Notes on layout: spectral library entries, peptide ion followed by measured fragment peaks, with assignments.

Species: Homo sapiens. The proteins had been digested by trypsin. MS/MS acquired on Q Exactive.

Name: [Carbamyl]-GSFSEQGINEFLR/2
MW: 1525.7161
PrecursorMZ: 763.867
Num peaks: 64
60.045 3 imm(S)
70.066 21
72.081 13
84.045 4 imm(E-H2O)
84.081 5
86.097 49 imm(L/I)
87.056 3 imm(N)
101.035 2 b1
101.071 8 imm(Q)
102.055 5 imm(E)
110.072 6
120.081 100 imm(F)
125.071 2
129.102 7
130.086 4
136.076 12
145.061 3
147.113 8
170.056 3 b2-H2O
173.128 2
175.119 22 y1
185.129 2
187.144 3
188.067 14 b2
189.087 3
199.071 4
199.180 5
201.123 4
207.113 13 int. SF-CO
217.079 5
227.175 2
229.118 3
235.107 9 int. SF
246.124 3
249.159 4
256.166 2
258.108 2 int. EQ
274.118 3
288.202 11 y2
289.129 21
304.129 4 int. SFS-H2O
307.140 12 a3
317.124 24 b3-H2O
317.176 3
319.136 3
322.140 3 int. SFS
335.135 16 b3
345.141 4 int. SEQ
346.140 2
361.150 4
386.145 5
402.164 3 int. SEQG
404.156 16 b4-H2O
422.167 7 b4
433.195 5
435.270 14 y3
533.198 3 b5-H2O
564.314 8 y4
661.334 3 y5-NH3
678.357 21 y5
791.439 4 y6
848.464 21 y7
958.509 5 y8-H2O
976.517 3 y8
Confidence: 85%